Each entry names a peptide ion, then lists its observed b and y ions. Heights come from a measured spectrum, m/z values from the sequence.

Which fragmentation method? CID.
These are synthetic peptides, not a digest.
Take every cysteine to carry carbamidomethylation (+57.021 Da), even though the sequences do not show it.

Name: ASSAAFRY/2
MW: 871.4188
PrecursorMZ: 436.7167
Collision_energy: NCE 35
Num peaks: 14
159.076 182 b2
182.081 227 y1
317.146 182 b4
338.182 136 y2
346.180 91 b7++
357.682 409 y6++
388.183 363 b5
401.198 91 y7++
485.251 999 y3
535.251 45 b6
556.288 954 y4
627.325 272 y5
691.352 454 b7
714.357 681 y6

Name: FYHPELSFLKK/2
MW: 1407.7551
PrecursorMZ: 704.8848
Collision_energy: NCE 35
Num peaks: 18
275.208 10 y2
448.198 450 b3
481.289 70 y8++
535.360 10 y4
545.251 20 b4
549.819 619 y9++
622.392 30 y5
631.351 40 y10++
674.293 40 b5
735.476 40 y6
787.377 20 b6
864.519 40 y7
874.409 10 b7
961.572 999 y8
1021.478 30 b8
1098.631 70 y9
1134.562 140 b9
1262.657 80 b10

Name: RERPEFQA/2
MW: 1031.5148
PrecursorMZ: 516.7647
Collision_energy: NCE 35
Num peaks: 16
218.114 30 y2
270.156 70 b4++
286.151 270 b2
334.677 749 b5++
365.182 80 y3
374.193 50 y6++
408.212 260 b6++
438.714 20 y7++
442.252 360 b3
472.241 999 b7++
494.225 120 y4
591.277 320 y5
668.347 40 b5
747.378 320 y6
815.416 20 b6
876.421 100 y7

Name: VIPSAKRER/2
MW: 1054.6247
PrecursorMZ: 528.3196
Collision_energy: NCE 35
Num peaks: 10
175.119 80 y1
213.160 20 b2
304.162 30 y2
422.243 999 y7++
460.263 10 y3
478.785 50 y8++
588.358 10 y4
659.395 10 y5
843.480 120 y7
881.520 100 b8

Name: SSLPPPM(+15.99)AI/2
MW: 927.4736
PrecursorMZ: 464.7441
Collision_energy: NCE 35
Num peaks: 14
132.102 10 y1
175.071 10 b2
203.139 110 y2
288.155 190 b3
350.174 50 y3
385.208 549 b4
447.227 959 y4
482.261 190 b5
544.280 809 y5
579.314 30 b6
641.333 999 y6
726.349 140 b7
754.417 30 y7
797.386 330 b8

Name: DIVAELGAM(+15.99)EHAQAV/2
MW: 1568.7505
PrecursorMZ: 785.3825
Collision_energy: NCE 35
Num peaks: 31
229.118 20 b2
317.182 20 y3
328.187 80 b3
388.219 20 y4
399.224 60 b4
521.753 20 y10++
525.278 90 y5
528.266 180 b5
586.274 10 y11++
591.777 30 b11++
621.793 50 y12++
627.295 60 b12++
641.350 350 b6
654.321 130 y6
671.327 150 y13++
691.324 500 b13++
698.372 170 b7
726.843 999 b14++
727.869 889 y14++
769.409 150 b8
801.356 140 y7
872.393 170 y8
916.444 140 b9
929.415 629 y9
1042.499 190 y10
1045.487 80 b10
1171.541 90 y11
1182.546 80 b11
1242.578 80 y12
1253.583 70 b12
1381.642 90 b13

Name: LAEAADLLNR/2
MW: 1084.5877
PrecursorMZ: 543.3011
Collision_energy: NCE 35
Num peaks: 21
175.119 60 y1
185.128 290 b2
289.162 639 y2
314.171 260 b3
351.201 20 y6++
385.208 360 b4
386.719 10 y7++
402.246 679 y3
451.241 430 y8++
456.245 480 b5
486.759 110 y9++
515.330 340 y4
571.272 190 b6
630.357 999 y5
684.356 300 b7
701.394 899 y6
772.431 699 y7
797.440 440 b8
901.474 769 y8
911.483 90 b9
972.511 90 y9

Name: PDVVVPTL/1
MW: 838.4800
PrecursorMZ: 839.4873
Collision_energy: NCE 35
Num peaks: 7
312.155 240 b3
330.202 110 y3
411.224 330 b4
429.271 70 y4
510.292 999 b5
607.345 30 b6
708.393 50 b7

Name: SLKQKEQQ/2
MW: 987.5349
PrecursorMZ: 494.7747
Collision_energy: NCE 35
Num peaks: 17
147.076 94 y1
201.123 94 b2
266.640 47 y4++
275.135 78 y2
329.218 31 b3
357.711 78 b6++
394.717 999 y6++
404.178 312 y3
421.740 140 b7++
451.259 172 y7++
457.277 265 b4
532.273 234 y4
585.372 47 b5
660.331 531 y5
714.414 156 b6
788.426 624 y6
842.473 453 b7

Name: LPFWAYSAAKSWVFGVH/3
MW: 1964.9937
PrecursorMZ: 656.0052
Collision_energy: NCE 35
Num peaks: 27
211.144 38 b2
312.167 38 y3
358.213 38 b3
372.695 19 y6++
459.235 115 y4
480.259 58 y8++
544.292 38 b4
551.296 58 y10++
558.303 115 y5
594.812 96 y11++
611.816 77 b11++
615.329 38 b5
676.343 231 y12++
704.856 38 b12++
711.862 557 y13++
744.383 96 y6
778.392 38 b6
804.902 807 y14++
831.415 231 y7
856.435 19 b15++
878.436 999 y15++
905.969 77 b16++
926.962 423 y16++
936.461 38 b8
959.510 38 y8
1007.499 77 b9
1135.594 38 b10

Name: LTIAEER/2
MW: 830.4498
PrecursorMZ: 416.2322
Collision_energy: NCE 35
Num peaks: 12
175.119 10 y1
215.139 360 b2
304.162 60 y2
309.166 140 y5++
328.223 20 b3
359.690 10 y6++
399.260 60 b4
433.204 130 y3
504.241 420 y4
528.303 20 b5
617.325 999 y5
718.373 80 y6

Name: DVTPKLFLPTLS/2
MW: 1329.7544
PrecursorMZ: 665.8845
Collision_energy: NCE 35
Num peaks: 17
215.103 35 b2
219.134 35 y2
316.150 105 b3
417.234 754 y4
506.297 70 b9++
508.313 140 y9++
530.318 175 y5
541.298 35 b5
556.821 140 b10++
558.837 175 y10++
613.363 456 b11++
654.382 35 b6
801.451 158 b7
914.535 999 b8
1015.619 210 y9
1112.635 158 b10
1116.666 70 y10

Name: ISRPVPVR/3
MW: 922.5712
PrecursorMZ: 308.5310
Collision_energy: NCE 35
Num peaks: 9
186.124 100 y3++
201.123 10 b2
274.187 20 y2
277.176 150 b5++
325.703 140 b6++
362.235 70 y6++
371.240 240 y3
405.751 999 y7++
553.346 30 b5